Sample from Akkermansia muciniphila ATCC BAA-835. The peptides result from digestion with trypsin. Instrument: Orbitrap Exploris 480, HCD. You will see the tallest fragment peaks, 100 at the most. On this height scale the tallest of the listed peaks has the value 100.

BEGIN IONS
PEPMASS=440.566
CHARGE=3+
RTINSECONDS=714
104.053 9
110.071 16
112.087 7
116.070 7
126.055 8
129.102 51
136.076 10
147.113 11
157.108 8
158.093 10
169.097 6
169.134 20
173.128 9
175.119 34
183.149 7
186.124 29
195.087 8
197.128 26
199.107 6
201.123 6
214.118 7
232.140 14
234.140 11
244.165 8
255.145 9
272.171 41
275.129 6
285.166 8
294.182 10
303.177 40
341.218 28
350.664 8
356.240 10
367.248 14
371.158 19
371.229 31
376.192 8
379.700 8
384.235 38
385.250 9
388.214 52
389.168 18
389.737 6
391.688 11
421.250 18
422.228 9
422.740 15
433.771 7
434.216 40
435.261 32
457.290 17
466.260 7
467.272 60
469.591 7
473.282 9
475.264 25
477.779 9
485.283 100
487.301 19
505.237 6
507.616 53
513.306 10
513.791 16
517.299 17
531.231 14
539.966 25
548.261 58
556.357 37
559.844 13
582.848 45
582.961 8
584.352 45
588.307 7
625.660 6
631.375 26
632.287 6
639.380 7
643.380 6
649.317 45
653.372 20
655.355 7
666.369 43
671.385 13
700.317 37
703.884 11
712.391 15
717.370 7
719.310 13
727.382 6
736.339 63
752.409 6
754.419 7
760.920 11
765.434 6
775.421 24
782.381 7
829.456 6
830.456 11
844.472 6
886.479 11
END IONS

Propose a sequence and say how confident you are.
RGAVTVSTNMAGR
Confidence: almost certain, 99%
Alternative assignments: n/a

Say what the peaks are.
y1 175.119 | y2 232.140 | y3 303.177 | y4 434.216 | y5 548.261 | y7 736.339 | b3 285.166 | b4 384.235 | b5 485.283 | b6 584.352 | b7 671.385 | b9 886.479 | y1-H2O 157.108 | y1-NH3 158.093 | y5-NH3 531.231 | y6-NH3 632.287 | y7-NH3 719.310 | b5-H2O 467.272 | b5-H2O 2+ 234.140 | b7-H2O 653.372 | b8-H2O 754.419 | a4 356.240 | a5 457.290 | a6 556.357 | AVTV internal 371.229 | imm M 104.053 | imm R-NH3 112.087